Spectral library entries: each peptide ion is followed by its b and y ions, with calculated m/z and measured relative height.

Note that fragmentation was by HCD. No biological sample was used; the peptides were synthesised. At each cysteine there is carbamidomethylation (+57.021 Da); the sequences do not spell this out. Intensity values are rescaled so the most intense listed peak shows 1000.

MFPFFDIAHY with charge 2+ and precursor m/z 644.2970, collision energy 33
765.357, 1000 = y6
1009.478, 949 = y8
505.243, 904 = y8 2+
319.140, 752 = y2
912.425, 712 = y7
390.177, 321 = y3
279.116, 268 = b2
618.288, 251 = y5
503.261, 230 = y4
578.777, 49 = y9 2+
1156.546, 45 = y9
182.081, 44 = y1
523.237, 25 = b4
456.716, 23 = y7 2+

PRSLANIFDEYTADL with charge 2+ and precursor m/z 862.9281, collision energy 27
797.381, 1000 = b14 2+
572.293, 614 = b10 2+
1143.579, 593 = b10
752.441, 560 = b7
247.129, 524 = y2
1306.643, 516 = b11
704.349, 427 = b12 2+
899.510, 397 = b8
1014.537, 387 = b9
653.825, 294 = b11 2+
507.772, 249 = b9 2+
419.214, 243 = y4
639.357, 237 = b6
739.867, 205 = b13 2+
525.314, 194 = b5
1407.690, 150 = b12
582.277, 132 = y5
1478.727, 131 = b13
318.166, 123 = y3
454.277, 115 = b4
132.102, 109 = y1
254.161, 84 = b2
1593.754, 72 = b14
973.415, 53 = y8
376.724, 46 = b7 2+
341.193, 33 = b3
711.320, 32 = y6
826.346, 18 = y7
450.259, 16 = b8 2+
1200.542, 11 = y10
1627.796, 8 = y14

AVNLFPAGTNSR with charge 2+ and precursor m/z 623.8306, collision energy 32
702.353, 1000 = y7
285.156, 337 = b3
849.421, 266 = y8
398.240, 125 = b4
171.113, 82 = b2
1076.548, 63 = y10
962.505, 54 = y9
351.680, 36 = y7 2+
605.300, 33 = y6
534.263, 28 = y5
545.308, 26 = b5
175.119, 26 = y1
425.214, 23 = y8 2+
477.242, 5 = y4

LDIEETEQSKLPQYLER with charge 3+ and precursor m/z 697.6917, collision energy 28
875.436, 1000 = y14 2+
931.978, 768 = y15 2+
805.420, 677 = y6
989.492, 645 = y16 2+
810.915, 593 = y13 2+
229.118, 554 = b2
746.394, 527 = y12 2+
918.504, 274 = y7
403.214, 273 = y6 2+
695.870, 240 = y11 2+
175.119, 181 = y1
342.202, 151 = b3
1133.631, 137 = y9
471.245, 128 = b4
580.309, 119 = y4

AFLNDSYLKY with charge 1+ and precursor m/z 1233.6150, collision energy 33
310.176, 1000 = y2
811.362, 667 = b7
673.356, 658 = y5
219.113, 612 = b2
648.299, 564 = b6
561.267, 551 = b5
332.197, 416 = b3
586.324, 378 = y4
423.260, 373 = y3
902.425, 351 = y7
788.383, 296 = y6
924.446, 292 = b8
446.240, 260 = b4
1015.509, 228 = y8
1052.541, 104 = b9
1162.578, 49 = y9

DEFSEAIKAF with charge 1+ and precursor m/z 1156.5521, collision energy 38
245.077, 1000 = b2
392.145, 368 = b3
365.218, 211 = y3
479.177, 136 = b4
608.220, 59 = b5
679.257, 51 = b6
166.086, 20 = y1
237.123, 18 = y2
478.302, 16 = y4
991.473, 13 = b9
549.340, 4 = y5

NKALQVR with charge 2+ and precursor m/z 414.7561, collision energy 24
586.367, 1000 = y5
515.330, 381 = y4
357.735, 209 = y6 2+
175.119, 184 = y1
314.182, 164 = b3
243.145, 157 = b2
402.246, 99 = y3

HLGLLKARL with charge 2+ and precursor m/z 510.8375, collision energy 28
770.525, 1000 = y7
251.150, 663 = b2
883.609, 258 = y8
442.308, 116 = y8 2+
487.335, 93 = y4
600.419, 92 = y5
421.256, 72 = b4
132.102, 51 = y1
308.172, 38 = b3

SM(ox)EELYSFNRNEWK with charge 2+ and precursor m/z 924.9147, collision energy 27
1243.585, 1000 = y9
1080.522, 978 = y8
333.192, 926 = y2
1516.637, 675 = b12
807.881, 469 = y12 2+
235.075, 469 = b2
493.160, 422 = b4
881.399, 337 = y13 2+
1356.670, 335 = y10
364.117, 323 = b3
846.422, 317 = y6
147.113, 302 = y1
993.490, 253 = y7
606.244, 242 = b5
851.862, 240 = b13 2+
678.838, 207 = y10 2+
1702.717, 198 = b13
758.822, 175 = b12 2+

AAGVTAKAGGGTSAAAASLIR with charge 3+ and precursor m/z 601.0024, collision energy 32
630.393, 1000 = y6
701.430, 917 = y7
559.356, 911 = y5
829.963, 491 = y19 2+
751.918, 467 = y17 2+
143.081, 421 = b2
488.319, 415 = y4
200.103, 381 = b3
772.468, 371 = y8
299.171, 309 = b4
175.119, 258 = y1
665.875, 205 = y15 2+
859.500, 190 = y9
1202.649, 188 = y14
515.270, 170 = b13 2+
841.453, 114 = b11
401.287, 111 = y3
586.307, 109 = b15 2+
288.203, 98 = y2
400.219, 97 = b5
1029.532, 89 = b13
471.256, 72 = b6

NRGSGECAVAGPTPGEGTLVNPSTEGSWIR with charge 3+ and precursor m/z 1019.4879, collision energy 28
1032.511, 1000 = y9
1146.554, 752 = y10
1002.442, 629 = b10
1257.564, 615 = b13
931.405, 486 = b9
1245.622, 407 = y11
1059.464, 349 = b11
900.450, 329 = y17 2+
618.336, 205 = y5
832.337, 192 = b8
1516.775, 172 = y14
175.119, 167 = y1
516.759, 155 = y9 2+
1358.706, 131 = y12
1799.892, 126 = y17
601.269, 113 = b6
935.458, 113 = y8
747.378, 99 = y6
848.426, 99 = y7
906.421, 57 = b19 2+
761.299, 56 = b7
1540.681, 48 = b16
1459.754, 48 = y13
799.355, 47 = b17 2+
999.500, 46 = y19 2+
288.203, 46 = y2
629.286, 44 = b13 2+
849.879, 41 = b18 2+
706.323, 41 = b15 2+
1411.638, 38 = b15
1061.503, 37 = b22 2+
955.955, 35 = b20 2+
416.672, 35 = b8 2+
381.153, 34 = b7 2+
770.844, 31 = b16 2+
573.781, 31 = y10 2+
1063.529, 30 = y21 2+
1702.839, 29 = y16
474.282, 28 = y3
578.762, 28 = b12 2+

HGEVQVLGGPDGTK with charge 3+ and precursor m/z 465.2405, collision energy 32
631.305, 1000 = y7
551.257, 772 = b5
650.326, 515 = b6
423.199, 344 = b4
744.389, 260 = y8
305.182, 224 = y3
574.283, 169 = y6
324.130, 167 = b3
517.262, 133 = y5
276.132, 106 = b5 2+
195.088, 81 = b2
843.457, 65 = y9
259.134, 50 = y5 2+
147.113, 34 = y1
248.160, 32 = y2
420.209, 31 = y4
325.666, 17 = b6 2+
212.103, 15 = b4 2+
372.698, 14 = y8 2+
287.645, 11 = y6 2+
624.304, 8 = b13 2+
763.410, 5 = b7